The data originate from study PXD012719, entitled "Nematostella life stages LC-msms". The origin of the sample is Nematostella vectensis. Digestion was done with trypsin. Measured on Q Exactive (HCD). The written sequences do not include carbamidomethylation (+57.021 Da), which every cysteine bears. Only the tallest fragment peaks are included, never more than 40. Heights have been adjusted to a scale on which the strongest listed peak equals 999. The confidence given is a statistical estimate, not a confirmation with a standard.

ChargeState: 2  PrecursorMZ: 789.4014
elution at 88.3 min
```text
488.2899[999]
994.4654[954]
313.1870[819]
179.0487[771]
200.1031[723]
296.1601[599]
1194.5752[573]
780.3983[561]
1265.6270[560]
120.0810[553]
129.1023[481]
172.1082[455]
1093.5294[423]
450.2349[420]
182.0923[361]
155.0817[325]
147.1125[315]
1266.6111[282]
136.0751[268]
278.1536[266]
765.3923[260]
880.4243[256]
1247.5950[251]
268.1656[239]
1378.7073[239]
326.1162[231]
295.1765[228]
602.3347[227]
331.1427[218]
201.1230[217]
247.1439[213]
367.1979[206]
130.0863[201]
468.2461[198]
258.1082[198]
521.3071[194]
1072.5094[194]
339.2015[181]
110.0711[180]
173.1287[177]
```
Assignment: QALATVNDYNPLMK
Estimated confidence: high, 99%
Could also be: none found
Molecular formula: C69H112N18O22S; Calculated monoisotopic mass: 1576.7919 Da; Intensity explained: 73%; Bond coverage: 11 of 13; Measured neutral mass: 1576.788 Da
Fragment annotation: {"488.2899": "y4", "994.4654": "y8", "313.1870": "b3", "200.1031": "b2", "296.1601": "b3-NH3", "1194.5752": "y10", "780.3983": "precursor-H2O^2", "1265.6270": "y11", "129.1023": "y1-H2O", "172.1082": "a2", "1093.5294": "y9", "182.0923": "b2-H2O", "147.1125": "y1", "136.0751": "immonium Y", "278.1536": "y2", "765.3923": "y6", "880.4243": "y7", "1247.5950": "y11-H2O", "1378.7073": "y12", "295.1765": "b3-H2O", "602.3347": "y5", "201.1230": "int TV", "367.1979": "b4-NH3", "130.0863": "y1-NH3", "468.2461": "b5-NH3", "1072.5094": "b10-H2O", "173.1287": "int TV-CO"}